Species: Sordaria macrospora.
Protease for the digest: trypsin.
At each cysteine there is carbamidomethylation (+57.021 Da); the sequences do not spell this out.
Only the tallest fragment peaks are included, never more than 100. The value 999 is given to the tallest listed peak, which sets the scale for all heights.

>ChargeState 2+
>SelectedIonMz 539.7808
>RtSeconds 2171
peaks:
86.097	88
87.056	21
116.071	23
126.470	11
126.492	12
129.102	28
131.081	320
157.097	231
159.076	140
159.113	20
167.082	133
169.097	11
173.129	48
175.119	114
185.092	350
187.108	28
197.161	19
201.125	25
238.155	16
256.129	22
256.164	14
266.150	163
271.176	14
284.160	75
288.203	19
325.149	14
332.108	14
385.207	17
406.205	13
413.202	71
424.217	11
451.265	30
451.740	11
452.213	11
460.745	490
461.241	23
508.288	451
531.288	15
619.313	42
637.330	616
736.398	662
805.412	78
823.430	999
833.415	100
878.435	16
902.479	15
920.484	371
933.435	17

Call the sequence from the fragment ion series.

A neutral mass of 1077.547 Da follows from the precursor at m/z 539.7808 with charge 2+.

y ladder (C-terminus first), start = water + proton (19.018):
y1 175.119: +156.101 = R
y2 288.203: +113.084 = L/I
y3 451.265: +163.062 = Y
y4 508.288: +57.023 = G
y5 637.330: +129.042 = E
y6 736.398: +99.068 = V
y7 823.430: +87.032 = S
y8 920.484: +97.054 = P
How far from the last y ion to MH+? 158.07 = a gap (could be A + S, or G + T, in either order)

We read the b series from the N-terminus, starting from a proton (1.007):
b2 159.076: +158.069 = a gap (could be A + S, or G + T, in either order)
b3 256.129: +97.053 = P

From these steps alone: <158.069>PSVEGYLR. I and L are not distinguished.

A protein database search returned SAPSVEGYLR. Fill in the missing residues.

Gap 158.069 -> SA (158.069)
The peptide's calculated mass is 1077.545 Da.

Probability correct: 0.99
Fragment assignments: [(86.097, "imm. L/I"), (131.081, "a2"), (157.097, "int. PS-CO"), (159.076, "b2"), (159.113, "int. SV-CO"), (167.082, "int. PS-H2O"), (169.097, "int. AP"), (175.119, "y1"), (185.092, "int. PS"), (187.108, "int. SV"), (256.129, "b3"), (266.150, "int. PSV-H2O"), (271.176, "y2-NH3"), (284.160, "int. PSV"), (288.203, "y2"), (325.149, "b4-H2O"), (413.202, "int. PSVE"), (424.217, "b5-H2O"), (451.265, "y3"), (451.740, "y8-H2O 2+"), (460.745, "y8 2+"), (508.288, "y4"), (637.330, "y5"), (736.398, "y6"), (823.430, "y7"), (902.479, "y8-H2O"), (920.484, "y8")]